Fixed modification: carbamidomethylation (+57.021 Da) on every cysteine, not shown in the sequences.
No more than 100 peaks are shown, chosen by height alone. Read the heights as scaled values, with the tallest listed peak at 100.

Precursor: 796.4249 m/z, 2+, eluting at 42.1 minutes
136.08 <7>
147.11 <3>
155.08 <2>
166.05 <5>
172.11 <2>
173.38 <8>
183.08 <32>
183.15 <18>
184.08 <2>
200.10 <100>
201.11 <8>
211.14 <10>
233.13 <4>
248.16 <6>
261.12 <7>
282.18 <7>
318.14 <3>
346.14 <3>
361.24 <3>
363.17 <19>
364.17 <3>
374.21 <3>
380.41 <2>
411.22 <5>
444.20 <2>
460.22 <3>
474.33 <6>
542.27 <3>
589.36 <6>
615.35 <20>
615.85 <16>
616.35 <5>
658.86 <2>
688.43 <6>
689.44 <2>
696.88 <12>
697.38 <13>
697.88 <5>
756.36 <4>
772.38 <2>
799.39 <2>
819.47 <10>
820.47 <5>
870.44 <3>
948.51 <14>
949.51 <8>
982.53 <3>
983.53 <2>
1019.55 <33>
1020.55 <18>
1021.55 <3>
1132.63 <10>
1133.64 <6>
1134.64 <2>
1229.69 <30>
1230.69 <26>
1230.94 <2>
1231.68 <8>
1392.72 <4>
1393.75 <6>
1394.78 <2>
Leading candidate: AQYPIADLVKMLTE (0.90)
Elemental formula: C72H118N16O22S | Calculated mass: 1590.8327 Da | Error: +1.6 ppm | Intensity explained: 80% | Bond coverage: 5 of 13 | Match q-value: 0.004 | Observed mass: 1590.835 Da | Peptide ends: one end was not made by the enzyme | Residues whose order the peaks leave open: A1-Q2, D7-E14
Peak labels:
* 200.10 = b2
* 1019.55 = y9
* 183.08 = b2-NH3
* 1229.69 = y11
* 1230.69 = y11 iso1
* 615.35 = y11++
* 363.17 = b3
* 183.15 = internal PI-CO
* 1020.55 = y9 iso1
* 615.85 = y11++ iso1
* 948.51 = y8
* 697.38 = y12++ iso1
* 696.88 = y12++
* 1132.63 = y10
* 211.14 = internal PI
* 201.11 = b2 iso1
* 1231.68 = y11 iso2
* 949.51 = y8 iso1
* 136.08 = immonium Y
* 261.12 = internal YP
* 282.18 = internal PIA
* 1133.64 = y10 iso1
* 616.35 = y11++ iso2
* 697.88 = y12++ iso2
* 233.13 = internal YP-CO
* 1021.55 = y9 iso2
* 346.14 = b3-NH3
* 364.17 = b3 iso1
* 374.21 = internal YPI
* 460.22 = b4
* 1134.64 = y10 iso2
* 184.08 = b2-NH3 iso1
* 172.11 = a2

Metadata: Proteins were proteolysed with trypsin. Instrument = LTQ Orbitrap Velos; fragmentation = HCD.